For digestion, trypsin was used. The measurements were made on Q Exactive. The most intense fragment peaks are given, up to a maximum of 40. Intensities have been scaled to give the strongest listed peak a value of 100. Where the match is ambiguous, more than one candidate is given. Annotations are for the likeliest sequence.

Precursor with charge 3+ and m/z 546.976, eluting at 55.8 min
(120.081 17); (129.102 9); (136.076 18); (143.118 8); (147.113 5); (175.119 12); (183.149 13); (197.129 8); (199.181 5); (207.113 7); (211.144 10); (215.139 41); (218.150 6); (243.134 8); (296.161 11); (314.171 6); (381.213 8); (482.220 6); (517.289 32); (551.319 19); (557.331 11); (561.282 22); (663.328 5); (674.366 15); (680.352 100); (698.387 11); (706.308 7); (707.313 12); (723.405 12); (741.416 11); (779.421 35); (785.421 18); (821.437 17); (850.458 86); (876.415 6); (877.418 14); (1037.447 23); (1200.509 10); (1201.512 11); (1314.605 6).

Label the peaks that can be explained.
120.081 = F immonium | 129.102 = y1-H2O+ | 136.076 = Y immonium | 147.113 = y1+ | 218.150 = y2+ | 381.213 = y3+ | 551.319 = y5+ | 557.331 = b5+ | 698.387 = y6+ | 723.405 = b7-H2O+ | 741.416 = b7+ | 785.421 = y7+

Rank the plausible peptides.
KLVDTPSLSFGLYAK
Certainty: 0.99

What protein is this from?
SpoIIE family protein phosphatase (FUT82_07455, A0A0B7GYD6, Treponema phagedenis), residues 330 to 344.

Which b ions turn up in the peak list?
b5 and b7.